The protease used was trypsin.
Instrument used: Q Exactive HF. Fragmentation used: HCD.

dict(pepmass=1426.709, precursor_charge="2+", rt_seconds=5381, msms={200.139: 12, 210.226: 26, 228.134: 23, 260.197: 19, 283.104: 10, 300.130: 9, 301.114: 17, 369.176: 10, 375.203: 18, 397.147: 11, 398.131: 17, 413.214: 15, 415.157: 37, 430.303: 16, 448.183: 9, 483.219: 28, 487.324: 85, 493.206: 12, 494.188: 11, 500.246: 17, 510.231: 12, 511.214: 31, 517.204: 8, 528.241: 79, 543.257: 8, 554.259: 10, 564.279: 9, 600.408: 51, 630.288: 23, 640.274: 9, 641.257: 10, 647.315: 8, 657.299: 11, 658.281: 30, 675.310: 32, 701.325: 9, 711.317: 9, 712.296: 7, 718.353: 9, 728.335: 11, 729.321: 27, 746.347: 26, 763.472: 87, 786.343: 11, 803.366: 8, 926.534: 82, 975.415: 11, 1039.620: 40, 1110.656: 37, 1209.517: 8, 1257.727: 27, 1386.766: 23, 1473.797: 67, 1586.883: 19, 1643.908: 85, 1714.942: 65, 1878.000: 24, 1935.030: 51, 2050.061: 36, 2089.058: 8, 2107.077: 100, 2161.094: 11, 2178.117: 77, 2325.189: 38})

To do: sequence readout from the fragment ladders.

Precursor m/z 1426.709 at 2+ works out to 2851.403 Da neutral mass.

Start at 19.018 (water plus a proton) and follow the y series from the C-terminus:
y2 260.197: +241.179 = a gap that fits K + L/I (order open)
y4 430.303: +170.106 = a gap that fits A + V, or G + L/I (order open)
y5 487.324: +57.021 = G
y6 600.408: +113.084 = L/I
y7 763.472: +163.064 = Y
y8 926.534: +163.062 = Y
y9 1039.620: +113.086 = L/I
y10 1110.656: +71.036 = A
y11 1257.727: +147.071 = F
y12 1386.766: +129.039 = E
y13 1473.797: +87.031 = S
y14 1586.883: +113.086 = L/I
y15 1643.908: +57.025 = G
y16 1714.942: +71.034 = A
y17 1878.000: +163.058 = Y
y18 1935.030: +57.030 = G
y19 2050.061: +115.031 = perhaps D
y20 2107.077: +57.016 = G
y21 2178.117: +71.040 = A
y22 2325.189: +147.072 = F
Last y ion to whole peptide (MH+): 527.22 = an unresolved gap

Beginning at a proton (1.007), read the b ions from the N-terminus:
b 301.114: +300.107 = a gap that fits H + Y, or N + W (order open)
b 415.157: +114.043 = N
b 528.241: +113.084 = L/I
b 675.310: +147.069 = F
b 746.347: +71.037 = A
b 803.366: +57.019 = G
b 975.415: +172.049 = a gap that fits D + G (order open)
b 1209.517: +234.102 = a gap that fits A + Y, or F + S, or H + P (order open)

Combined: <gap 300.107>NLFAG<gap 115.031>GYAGLSEFALYYLG<gap 170.106><gap 241.179>. These steps give only the mass of each gap. I and L are not distinguished.

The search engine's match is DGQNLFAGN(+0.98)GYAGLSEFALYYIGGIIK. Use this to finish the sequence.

DGQ weighs 300.107, for the gap of 300.107.
N(+0.98) weighs 115.027, for the gap of 115.031.
GI weighs 170.106, for the gap of 170.106.
IK weighs 241.179, for the gap of 241.179.
Peptide mass: 2851.407 Da (calculated).

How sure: 0.98
Identified fragments:
y2: 260.197
y4: 430.303
y5: 487.324
y6: 600.408
y7: 763.472
y8: 926.534
y9: 1039.620
y10: 1110.656
y11: 1257.727
y12: 1386.766
y13: 1473.797
y14: 1586.883
y15: 1643.908
y16: 1714.942
y17: 1878.000
y18: 1935.030
y19: 2050.061
y20: 2107.077
y21: 2178.117
y22: 2325.189
b3: 301.114
b4: 415.157
b5: 528.241
b6: 675.310
b7: 746.347
b8: 803.366
b10: 975.415
b12: 1209.517
y20-H2O: 2089.058
y21-NH3: 2161.094
b3-H2O: 283.104
b4-H2O: 397.147
b4-NH3: 398.131
b5-H2O: 510.231
b5-NH3: 511.214
b6-H2O: 657.299
b6-NH3: 658.281
b7-H2O: 728.335
b7-NH3: 729.321
b8-NH3: 786.343
a5: 500.246
a6: 647.315
a7: 718.353
int. NL-CO: 200.139
int. NL: 228.134
int. GQN: 300.130
int. NLF: 375.203
int. GQNL: 413.214